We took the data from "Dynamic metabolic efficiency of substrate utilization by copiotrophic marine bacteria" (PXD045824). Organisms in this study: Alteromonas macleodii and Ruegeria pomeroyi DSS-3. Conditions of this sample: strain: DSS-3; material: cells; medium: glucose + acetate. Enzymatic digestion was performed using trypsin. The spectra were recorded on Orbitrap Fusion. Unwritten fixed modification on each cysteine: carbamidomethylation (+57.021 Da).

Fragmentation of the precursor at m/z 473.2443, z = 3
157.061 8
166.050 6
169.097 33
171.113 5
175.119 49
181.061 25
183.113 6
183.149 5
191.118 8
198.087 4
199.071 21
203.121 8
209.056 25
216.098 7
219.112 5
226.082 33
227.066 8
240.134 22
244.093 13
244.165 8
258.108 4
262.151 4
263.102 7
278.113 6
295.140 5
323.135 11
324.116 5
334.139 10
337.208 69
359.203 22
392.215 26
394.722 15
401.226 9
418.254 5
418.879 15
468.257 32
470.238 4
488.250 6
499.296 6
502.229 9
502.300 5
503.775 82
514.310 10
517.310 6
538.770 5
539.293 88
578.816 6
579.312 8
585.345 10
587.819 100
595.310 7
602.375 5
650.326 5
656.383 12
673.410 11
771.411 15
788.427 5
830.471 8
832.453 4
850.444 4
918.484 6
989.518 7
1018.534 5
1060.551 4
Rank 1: ENPAAFDAALSRR (99%)
Formula: C60H96N20O20
Precursor error: +0.1 ppm
Protein: Serine--tRNA ligase (serS, Q5LR07)
Protein positions: 9-21
Observed mass: 1416.711 Da
Order taken from the database: E1-N2, A9-L10, S11-R12
Fragment matches:
- y1, 175.119
- y3, 418.254
- y5, 602.375
- y6, 673.410
- y6 2+, 337.208
- y7 2+, 394.722
- y8 2+, 468.257
- y9 2+, 503.775
- y10 2+, 539.293
- y11 2+, 587.819
- y11 3+, 392.215
- b2, 244.093
- y3-NH3, 401.226
- y4-NH3, 514.310
- y5-NH3, 585.345
- y6-NH3, 656.383
- y7-NH3, 771.411
- y8-NH3, 918.484
- y9-NH3, 989.518
- y10-NH3, 1060.551
- y11-H2O 2+, 578.816
- y11-NH3 2+, 579.312
- b2-H2O, 226.082
- b2-NH3, 227.066
- b3-H2O, 323.135
- b3-NH3, 324.116
- a2, 216.098
- int. PA, 169.097
- int. AF-CO, 191.118
- int. AF, 219.112
- int. PAA, 240.134
- int. DAA, 258.108
- int. FD, 263.102
- int. AFD, 334.139
- int. PAAFD, 502.229